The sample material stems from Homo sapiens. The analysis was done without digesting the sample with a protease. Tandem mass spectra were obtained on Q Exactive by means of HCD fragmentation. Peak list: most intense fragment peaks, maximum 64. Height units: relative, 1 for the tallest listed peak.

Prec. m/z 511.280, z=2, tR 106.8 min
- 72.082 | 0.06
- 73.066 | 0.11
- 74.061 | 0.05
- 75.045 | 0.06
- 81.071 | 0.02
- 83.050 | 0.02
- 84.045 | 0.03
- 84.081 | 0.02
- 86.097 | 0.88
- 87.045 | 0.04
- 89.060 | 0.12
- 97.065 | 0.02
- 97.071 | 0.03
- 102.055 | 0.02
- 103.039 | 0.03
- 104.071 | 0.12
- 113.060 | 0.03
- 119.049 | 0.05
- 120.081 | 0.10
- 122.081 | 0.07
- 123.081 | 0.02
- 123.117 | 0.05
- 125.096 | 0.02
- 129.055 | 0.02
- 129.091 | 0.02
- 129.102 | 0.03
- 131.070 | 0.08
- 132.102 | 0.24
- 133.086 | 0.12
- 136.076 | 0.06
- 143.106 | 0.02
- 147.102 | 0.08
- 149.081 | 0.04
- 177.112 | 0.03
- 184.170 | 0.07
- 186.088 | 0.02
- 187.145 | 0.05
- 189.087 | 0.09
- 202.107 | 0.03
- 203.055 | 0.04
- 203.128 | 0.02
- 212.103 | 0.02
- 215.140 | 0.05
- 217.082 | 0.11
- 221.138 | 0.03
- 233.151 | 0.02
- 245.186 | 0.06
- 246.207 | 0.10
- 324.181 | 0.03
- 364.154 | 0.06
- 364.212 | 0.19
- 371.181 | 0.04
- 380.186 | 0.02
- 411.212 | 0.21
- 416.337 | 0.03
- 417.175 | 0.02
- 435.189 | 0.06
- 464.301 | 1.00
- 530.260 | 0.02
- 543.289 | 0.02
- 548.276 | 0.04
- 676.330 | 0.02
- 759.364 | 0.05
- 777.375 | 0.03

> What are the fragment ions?
Imm-T	74.06
Imm-E-H2O	84.05
Imm-L/I	86.10
Imm-E	102.06
Imm-F	120.08
y1	132.10
a2	189.09
b2	217.08
y2	245.19
b3	364.15
b4-H2O	417.18
b4	435.19
b5-H2O	530.26
b5	548.28
b6	676.33
b7-H2O	759.36
b7	777.38

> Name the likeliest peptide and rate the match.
{"SEFALQTLL": "99%"}

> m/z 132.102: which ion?
The ion observed at m/z 132.102 is y1. It represents the last residue (L), charge 1+.

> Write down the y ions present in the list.
y1 and y2.

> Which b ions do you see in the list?
b2, b3, b4, b5, b6 and b7.